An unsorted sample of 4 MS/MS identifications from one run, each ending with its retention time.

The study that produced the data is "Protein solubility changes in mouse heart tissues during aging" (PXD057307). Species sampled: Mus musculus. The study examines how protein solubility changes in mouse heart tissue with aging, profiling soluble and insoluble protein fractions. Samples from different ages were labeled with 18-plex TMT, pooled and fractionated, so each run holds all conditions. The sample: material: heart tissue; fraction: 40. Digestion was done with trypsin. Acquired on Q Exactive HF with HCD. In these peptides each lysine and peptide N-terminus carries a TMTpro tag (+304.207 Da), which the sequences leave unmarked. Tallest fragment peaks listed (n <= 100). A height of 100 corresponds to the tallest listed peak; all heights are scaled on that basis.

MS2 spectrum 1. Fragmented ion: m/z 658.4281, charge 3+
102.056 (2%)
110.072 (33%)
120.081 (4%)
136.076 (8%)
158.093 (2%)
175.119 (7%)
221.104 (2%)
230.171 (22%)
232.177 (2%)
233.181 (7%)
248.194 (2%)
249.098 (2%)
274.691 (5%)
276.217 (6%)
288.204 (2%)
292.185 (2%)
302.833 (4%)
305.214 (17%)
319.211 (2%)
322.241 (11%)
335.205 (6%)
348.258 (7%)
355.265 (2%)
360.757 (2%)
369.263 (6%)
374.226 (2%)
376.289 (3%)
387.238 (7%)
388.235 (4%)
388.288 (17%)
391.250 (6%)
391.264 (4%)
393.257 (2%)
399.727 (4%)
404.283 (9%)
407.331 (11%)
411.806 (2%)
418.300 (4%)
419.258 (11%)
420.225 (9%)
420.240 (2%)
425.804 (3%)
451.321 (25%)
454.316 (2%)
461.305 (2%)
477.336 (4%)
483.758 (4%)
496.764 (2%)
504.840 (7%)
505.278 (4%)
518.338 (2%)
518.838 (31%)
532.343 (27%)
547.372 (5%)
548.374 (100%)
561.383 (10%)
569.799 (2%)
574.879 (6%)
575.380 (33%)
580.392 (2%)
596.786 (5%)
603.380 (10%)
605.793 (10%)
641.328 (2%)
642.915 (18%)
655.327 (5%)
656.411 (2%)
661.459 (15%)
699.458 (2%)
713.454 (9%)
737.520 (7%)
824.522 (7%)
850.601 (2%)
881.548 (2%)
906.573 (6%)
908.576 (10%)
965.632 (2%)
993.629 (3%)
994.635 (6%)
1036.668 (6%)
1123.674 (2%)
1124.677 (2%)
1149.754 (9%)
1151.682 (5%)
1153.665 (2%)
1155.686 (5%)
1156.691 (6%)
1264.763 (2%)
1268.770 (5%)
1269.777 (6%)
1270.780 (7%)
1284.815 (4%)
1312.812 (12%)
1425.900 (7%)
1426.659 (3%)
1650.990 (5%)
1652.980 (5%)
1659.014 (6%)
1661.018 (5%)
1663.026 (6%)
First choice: KIGELYLPK [almost certain]
Identified fragments: 548.374 y2, 575.380 b5^2, 518.838 b4^2, 451.321 y1, 305.214 cleaved tag, 661.459 y3, 1312.812 b6, 1149.754 b5, 713.454 b7^2, 136.076 imm(Y), 824.522 y4, 737.520 b1, 1425.900 b7, 369.263 b1^2, 1036.668 b4, 274.691 y2^2, 1284.815 a6, 425.804 b2^2, 1124.677 y7 13C, 454.316 b3^2, 102.056 imm(E), 850.601 b2, 1123.674 y7
tR = 68.9 min

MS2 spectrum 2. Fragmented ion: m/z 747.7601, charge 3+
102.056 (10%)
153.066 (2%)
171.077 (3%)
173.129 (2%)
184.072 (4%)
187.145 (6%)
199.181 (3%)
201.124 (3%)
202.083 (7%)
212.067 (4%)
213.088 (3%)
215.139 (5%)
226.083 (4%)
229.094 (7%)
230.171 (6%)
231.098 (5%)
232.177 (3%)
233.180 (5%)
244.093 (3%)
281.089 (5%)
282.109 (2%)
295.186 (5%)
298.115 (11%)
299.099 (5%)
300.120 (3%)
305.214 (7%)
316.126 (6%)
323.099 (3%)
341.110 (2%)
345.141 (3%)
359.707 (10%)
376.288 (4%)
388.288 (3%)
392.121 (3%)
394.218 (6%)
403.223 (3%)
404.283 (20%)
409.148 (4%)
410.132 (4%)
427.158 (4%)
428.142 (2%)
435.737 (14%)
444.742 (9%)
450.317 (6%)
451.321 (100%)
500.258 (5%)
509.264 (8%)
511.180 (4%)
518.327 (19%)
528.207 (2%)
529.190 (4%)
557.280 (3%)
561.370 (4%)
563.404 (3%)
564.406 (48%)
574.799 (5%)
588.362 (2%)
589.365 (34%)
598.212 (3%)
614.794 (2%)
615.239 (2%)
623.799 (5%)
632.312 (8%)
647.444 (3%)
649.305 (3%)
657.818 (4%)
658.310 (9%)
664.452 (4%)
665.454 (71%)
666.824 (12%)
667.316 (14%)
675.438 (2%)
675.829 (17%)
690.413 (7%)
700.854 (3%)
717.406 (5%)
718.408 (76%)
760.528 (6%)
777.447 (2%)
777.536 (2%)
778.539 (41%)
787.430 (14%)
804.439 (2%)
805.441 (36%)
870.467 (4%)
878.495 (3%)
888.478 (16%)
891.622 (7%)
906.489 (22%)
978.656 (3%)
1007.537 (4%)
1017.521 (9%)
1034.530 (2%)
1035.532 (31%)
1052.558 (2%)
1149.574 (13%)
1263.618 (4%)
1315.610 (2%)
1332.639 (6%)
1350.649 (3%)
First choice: VNAESTENNSLLTIK [almost certain]
Identified fragments: 451.321 y1, 718.408 b4, 665.454 y3, 564.406 y2, 778.539 y4, 805.441 b5, 589.365 b3, 1035.532 b7, 906.489 b6, 404.283 b1, 518.327 b2, 888.478 b6-H2O, 787.430 b5-H2O, 1149.574 b8, 298.115 int(NNS-H2O), 102.056 imm(E), 1017.521 b7-H2O, 305.214 cleaved tag, 202.083 int(NS), 229.094 int(NN), 891.622 y5, 690.413 a4, 187.145 int(LT-CO), 1332.639 b10-H2O, 760.528 y4-H2O, 316.126 int(NNS), 231.098 int(TE), 215.139 int(LT), 561.370 a3, 184.072 int(NS-H2O), 1007.537 a7, 1263.618 b9, 376.288 a1, 226.083 int(EN-H2O), 201.124 int(SL), 978.656 y6, 345.141 int(TEN), 244.093 int(EN), 878.495 a6, 647.444 y3-H2O, 1350.649 b10, 213.088 int(TE-H2O), 173.129 int(SL-CO), 777.447 a5
tR = 61.8 min

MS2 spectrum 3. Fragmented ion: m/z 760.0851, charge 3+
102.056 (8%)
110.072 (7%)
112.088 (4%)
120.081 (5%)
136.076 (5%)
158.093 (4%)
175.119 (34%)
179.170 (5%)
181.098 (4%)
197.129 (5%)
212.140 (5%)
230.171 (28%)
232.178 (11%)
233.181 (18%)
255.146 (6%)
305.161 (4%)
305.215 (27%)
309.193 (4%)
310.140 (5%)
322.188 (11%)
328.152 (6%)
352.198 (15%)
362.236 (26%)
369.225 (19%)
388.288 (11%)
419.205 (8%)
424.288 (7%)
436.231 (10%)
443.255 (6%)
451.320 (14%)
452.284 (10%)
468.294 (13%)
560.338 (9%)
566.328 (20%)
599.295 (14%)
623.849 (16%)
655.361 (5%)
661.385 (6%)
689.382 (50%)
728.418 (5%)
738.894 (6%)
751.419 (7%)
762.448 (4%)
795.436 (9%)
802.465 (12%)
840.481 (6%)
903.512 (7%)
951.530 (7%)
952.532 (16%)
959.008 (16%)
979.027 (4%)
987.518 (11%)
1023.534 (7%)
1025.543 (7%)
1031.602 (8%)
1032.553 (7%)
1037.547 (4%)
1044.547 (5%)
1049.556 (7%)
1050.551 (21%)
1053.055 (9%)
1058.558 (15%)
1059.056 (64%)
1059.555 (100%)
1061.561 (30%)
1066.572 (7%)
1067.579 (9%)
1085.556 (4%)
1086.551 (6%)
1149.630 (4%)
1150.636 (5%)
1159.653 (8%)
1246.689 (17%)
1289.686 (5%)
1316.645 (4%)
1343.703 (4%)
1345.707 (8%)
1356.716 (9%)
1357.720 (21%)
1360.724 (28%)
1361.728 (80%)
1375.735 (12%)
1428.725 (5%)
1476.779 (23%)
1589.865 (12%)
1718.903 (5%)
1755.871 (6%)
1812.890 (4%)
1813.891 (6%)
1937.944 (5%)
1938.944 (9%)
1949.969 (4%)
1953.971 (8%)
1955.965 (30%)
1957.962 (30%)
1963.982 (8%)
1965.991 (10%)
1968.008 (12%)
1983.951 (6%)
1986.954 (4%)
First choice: GPTELTESQKYNFR [almost certain]
Identified fragments: 689.382 b4, 175.119 y1, 305.215 cleaved tag, 362.236 b1, 1476.779 y9, 1357.720 y8-H2O, 1246.689 y7, 623.849 y7^2, 959.008 y13^2, 599.295 y4, 802.465 b5, 1589.865 y10, 1375.735 y8, 322.188 y2, 436.231 y3, 560.338 b3, 795.436 y10^2, 102.056 imm(E), 1031.602 y5, 1159.653 y6, 419.205 y3-NH3, 903.512 b6, 1032.553 b7, 661.385 a4, 328.152 int(PTE), 840.481 b10^2, 738.894 y9^2, 136.076 imm(Y), 120.081 imm(F), 310.140 int(PTE-H2O), 1718.903 y11, 112.088 imm(R-NH3), 158.093 y1-NH3, 979.027 b12^2, 305.161 y2-NH3
Probably mixed in: FNPVTGEVPPR, 2+, precursor 758.93. Ions: 369.225 y3, 468.294 y4, 566.328 b2, 762.448 b4, 951.530 y9, 1049.556 b7
tR = 46.0 min

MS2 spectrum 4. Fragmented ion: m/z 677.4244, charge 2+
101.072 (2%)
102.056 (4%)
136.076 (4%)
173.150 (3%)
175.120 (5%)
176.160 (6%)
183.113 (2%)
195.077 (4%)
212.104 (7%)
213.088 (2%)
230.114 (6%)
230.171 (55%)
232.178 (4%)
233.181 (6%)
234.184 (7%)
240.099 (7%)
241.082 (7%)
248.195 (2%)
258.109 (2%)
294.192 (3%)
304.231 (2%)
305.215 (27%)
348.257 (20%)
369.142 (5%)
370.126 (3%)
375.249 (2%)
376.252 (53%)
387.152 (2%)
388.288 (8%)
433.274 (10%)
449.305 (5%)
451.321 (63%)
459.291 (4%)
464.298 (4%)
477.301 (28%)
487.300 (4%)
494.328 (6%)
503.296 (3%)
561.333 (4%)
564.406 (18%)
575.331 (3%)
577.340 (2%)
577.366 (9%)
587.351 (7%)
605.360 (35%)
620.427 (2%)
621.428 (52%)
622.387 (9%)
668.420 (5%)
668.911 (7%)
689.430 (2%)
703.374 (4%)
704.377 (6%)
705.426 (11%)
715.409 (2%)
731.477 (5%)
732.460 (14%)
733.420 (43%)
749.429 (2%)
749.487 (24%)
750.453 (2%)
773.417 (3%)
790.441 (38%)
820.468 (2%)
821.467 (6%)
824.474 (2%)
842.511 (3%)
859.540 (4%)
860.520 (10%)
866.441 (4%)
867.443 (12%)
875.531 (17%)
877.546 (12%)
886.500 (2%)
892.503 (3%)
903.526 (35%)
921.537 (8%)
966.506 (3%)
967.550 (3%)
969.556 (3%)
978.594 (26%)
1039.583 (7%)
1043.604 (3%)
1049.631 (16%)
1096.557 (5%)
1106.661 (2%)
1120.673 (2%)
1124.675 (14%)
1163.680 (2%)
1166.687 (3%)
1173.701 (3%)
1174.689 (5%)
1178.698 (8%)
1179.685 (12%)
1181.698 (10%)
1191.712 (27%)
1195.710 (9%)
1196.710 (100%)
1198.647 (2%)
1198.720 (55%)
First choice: ATQQGLK [almost certain]
Identified fragments: 451.321 y1, 376.252 b1, 621.428 y3, 733.420 b4, 790.441 b5, 605.360 b3, 903.526 b6, 477.301 b2, 305.215 cleaved tag, 978.594 y6, 749.487 y4, 348.257 a1, 564.406 y2, 875.531 a6, 732.460 y4-NH3, 877.546 y5, 705.426 a4, 860.520 y5-NH3, 577.366 a3, 668.911 prec-NH3^2, 587.351 b3-H2O, 212.104 int(TQ-H2O), 230.114 int(TQ), 668.420 prec-H2O^2, 731.477 y4-H2O, 449.305 a2, 459.291 b2-H2O, 773.417 b5-NH3, 886.500 b6-NH3, 101.072 imm(Q), 715.409 b4-H2O, 375.249 y4^2
tR = 19.6 min